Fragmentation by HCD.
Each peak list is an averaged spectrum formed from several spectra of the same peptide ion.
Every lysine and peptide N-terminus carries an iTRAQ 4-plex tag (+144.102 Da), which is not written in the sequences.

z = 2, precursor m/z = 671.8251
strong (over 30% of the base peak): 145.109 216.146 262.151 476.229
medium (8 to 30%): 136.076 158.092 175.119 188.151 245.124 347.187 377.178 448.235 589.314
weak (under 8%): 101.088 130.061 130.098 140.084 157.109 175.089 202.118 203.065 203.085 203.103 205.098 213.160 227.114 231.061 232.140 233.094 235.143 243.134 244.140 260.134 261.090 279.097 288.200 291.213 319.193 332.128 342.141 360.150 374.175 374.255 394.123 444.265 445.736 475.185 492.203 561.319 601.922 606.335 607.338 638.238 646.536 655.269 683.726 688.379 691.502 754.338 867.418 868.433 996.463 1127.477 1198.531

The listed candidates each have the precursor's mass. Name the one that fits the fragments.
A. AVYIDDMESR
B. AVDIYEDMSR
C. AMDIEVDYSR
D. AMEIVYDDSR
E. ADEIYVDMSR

AMEIVYDDSR (D). Matching the b and y ions to the spectrum gives 4 for A, 4 for B, 6 for C, 13 for D and 4 for E.

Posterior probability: 0.99
Annotated peaks:
ion	m/z
immonium Y	136.076
intact tag	145.109
y1-H2O	157.109
y1-NH3	158.092
y1	175.119
a1	188.151
int. DS	203.065
int. IV	213.160
b1	216.146
int. DD	231.061
int. ME-CO	233.094
int. EI	243.134
y2-H2O	244.140
y2-NH3	245.124
int. ME	261.090
y2	262.151
int. YD	279.097
a2	319.193
b2	347.187
y3-NH3	360.150
int. MEI	374.175
y3	377.178
int. YDD	394.123
a3	448.235
b3	476.229
y4	492.203
a4	561.319
b4	589.314
y5-NH3	638.238
y5	655.269
b5	688.379
y6	754.338
y7	867.418
y7 isotope	868.433
y8	996.463